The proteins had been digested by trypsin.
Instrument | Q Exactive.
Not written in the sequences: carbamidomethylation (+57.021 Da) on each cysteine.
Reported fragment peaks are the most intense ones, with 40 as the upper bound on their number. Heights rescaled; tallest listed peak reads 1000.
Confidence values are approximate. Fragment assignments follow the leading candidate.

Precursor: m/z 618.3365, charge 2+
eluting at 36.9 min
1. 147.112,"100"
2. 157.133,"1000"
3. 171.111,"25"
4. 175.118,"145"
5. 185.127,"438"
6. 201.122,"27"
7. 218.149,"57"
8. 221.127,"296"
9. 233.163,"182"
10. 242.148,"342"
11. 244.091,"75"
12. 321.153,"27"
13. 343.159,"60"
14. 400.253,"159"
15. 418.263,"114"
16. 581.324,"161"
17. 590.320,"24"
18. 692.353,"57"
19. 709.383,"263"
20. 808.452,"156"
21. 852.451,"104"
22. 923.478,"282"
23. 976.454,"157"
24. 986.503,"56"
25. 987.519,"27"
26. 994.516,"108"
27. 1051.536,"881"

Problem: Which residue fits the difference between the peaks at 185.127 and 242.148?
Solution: Here the gap is 57.021, a match for glycine (G) with its residue mass of 57.021.

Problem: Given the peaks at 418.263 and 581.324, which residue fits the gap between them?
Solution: Between the peaks lies a gap of 163.061, matching tyrosine (Y), for which the residue mass is 163.063.

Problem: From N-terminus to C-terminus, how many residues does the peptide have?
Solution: Peptide length = 12 residues.

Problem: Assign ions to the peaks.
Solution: y1 +K (147.11), y2 +A (218.15), y4 +SI (418.26), y5 +Y (581.32), y6 +Q (709.38), y7 +V (808.45), y8 +D (923.48), y9 +A (994.52), y10 +G (1051.54), b2 +AL (185.13), b3 +G (242.15), y2-NH3 (201.12), y4-H2O (400.25), y6-NH3 (692.35), a2 (157.13), internal LG (171.11), internal GAD (244.09), internal DVQ (343.16)

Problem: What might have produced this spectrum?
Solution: ALGADVQYSIAK, probability 0.99